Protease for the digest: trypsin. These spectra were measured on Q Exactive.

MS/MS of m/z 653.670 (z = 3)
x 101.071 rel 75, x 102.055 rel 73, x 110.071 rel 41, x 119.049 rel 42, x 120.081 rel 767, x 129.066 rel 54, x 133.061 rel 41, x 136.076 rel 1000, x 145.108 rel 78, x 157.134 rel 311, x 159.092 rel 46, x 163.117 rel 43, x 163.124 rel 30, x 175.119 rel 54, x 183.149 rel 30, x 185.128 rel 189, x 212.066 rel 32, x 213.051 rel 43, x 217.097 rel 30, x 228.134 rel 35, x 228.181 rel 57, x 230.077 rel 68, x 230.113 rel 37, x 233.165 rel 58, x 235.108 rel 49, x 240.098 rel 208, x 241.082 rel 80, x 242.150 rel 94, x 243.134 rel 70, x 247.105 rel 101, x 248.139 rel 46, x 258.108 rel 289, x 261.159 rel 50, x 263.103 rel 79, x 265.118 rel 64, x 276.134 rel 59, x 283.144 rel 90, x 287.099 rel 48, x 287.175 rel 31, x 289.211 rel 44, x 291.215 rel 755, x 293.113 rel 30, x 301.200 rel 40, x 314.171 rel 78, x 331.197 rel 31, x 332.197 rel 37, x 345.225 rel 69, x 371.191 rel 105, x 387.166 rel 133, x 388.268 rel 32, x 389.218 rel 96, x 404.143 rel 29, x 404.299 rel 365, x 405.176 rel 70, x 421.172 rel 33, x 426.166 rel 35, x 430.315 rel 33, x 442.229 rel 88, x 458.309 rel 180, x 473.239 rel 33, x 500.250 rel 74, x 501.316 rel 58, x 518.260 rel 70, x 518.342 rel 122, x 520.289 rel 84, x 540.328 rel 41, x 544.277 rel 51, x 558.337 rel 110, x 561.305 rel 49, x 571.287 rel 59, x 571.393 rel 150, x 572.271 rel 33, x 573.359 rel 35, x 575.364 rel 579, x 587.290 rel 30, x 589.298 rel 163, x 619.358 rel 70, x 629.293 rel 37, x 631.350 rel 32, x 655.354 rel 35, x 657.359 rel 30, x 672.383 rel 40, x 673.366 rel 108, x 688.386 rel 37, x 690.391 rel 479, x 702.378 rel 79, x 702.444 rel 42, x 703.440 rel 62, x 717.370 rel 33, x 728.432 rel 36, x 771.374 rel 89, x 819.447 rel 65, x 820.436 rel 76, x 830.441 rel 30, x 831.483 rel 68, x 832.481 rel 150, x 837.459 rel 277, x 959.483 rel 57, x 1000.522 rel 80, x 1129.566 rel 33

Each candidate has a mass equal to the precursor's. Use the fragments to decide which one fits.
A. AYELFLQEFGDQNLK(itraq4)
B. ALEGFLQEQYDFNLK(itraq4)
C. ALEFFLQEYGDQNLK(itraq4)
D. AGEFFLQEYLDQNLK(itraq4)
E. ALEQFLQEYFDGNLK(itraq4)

Answer E: ALEQFLQEYFDGNLK(itraq4). Matches among the b and y ions: 4 for A, 8 for B, 5 for C, 6 for D and 15 for E.

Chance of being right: 99%
Identified fragments: 291.215 -> y1 | 404.299 -> y2 | 518.342 -> y3 | 575.364 -> y4 | 690.391 -> y5 | 837.459 -> y6 | 1000.522 -> y7 | 1129.566 -> y8 | 185.128 -> b2 | 314.171 -> b3 | 442.229 -> b4 | 589.298 -> b5 | 702.378 -> b6 | 830.441 -> b7 | 959.483 -> b8 | 501.316 -> y3-NH3 | 558.337 -> y4-NH3 | 672.383 -> y5-H2O | 673.366 -> y5-NH3 | 819.447 -> y6-H2O | 820.436 -> y6-NH3 | 571.287 -> b5-H2O | 572.271 -> b5-NH3 | 157.134 -> a2 | 561.305 -> a5 | 228.134 -> NL internal | 230.113 -> EQ-CO internal | 233.165 -> FL-CO internal | 235.108 -> FD-CO internal | 240.098 -> EQ-H2O internal | 242.150 -> LQ internal | 243.134 -> LE internal | 248.139 -> QF-CO internal | 258.108 -> EQ internal | 261.159 -> FL internal | 263.103 -> FD internal | 265.118 -> EY-CO internal | 276.134 -> QF internal | 287.099 -> DGN internal | 293.113 -> EY internal | 371.191 -> LEQ internal | 387.166 -> EQF-H2O internal | 389.218 -> QFL internal | 405.176 -> EQF internal | 421.172 -> QEY internal | 426.166 -> YFD internal | 518.260 -> LEQF internal | 101.071 -> immonium Q | 102.055 -> immonium E | 120.081 -> immonium F | 136.076 -> immonium Y | 145.108 -> tag ion